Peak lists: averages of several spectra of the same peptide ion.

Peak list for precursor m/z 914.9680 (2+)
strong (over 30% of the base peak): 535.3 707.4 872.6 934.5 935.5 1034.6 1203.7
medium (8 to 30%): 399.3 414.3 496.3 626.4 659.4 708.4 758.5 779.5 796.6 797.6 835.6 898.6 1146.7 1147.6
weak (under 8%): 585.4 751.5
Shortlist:
1. VNLADIGIVGGLGDGSDEK (confidence 0.90)
Mods: none; Calculated mass: 1827.9214 Da; Matched intensity: 65%; Backbone bonds with an ion: 6 of 18
Annotated peaks:
496.3: b5-NH3
535.3: y5
626.4: b6
707.4: y7
708.4: y7 iso1
779.5: b8-NH3
796.6: b8
934.5: y10
935.5: y10 iso1
1146.7: y12
1147.6: y12 iso1
1203.7: y13

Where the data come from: Sample origin: Zea mays. Method used for fragmentation: HCD. MS2 resolution: low (0.5 m/z tolerance).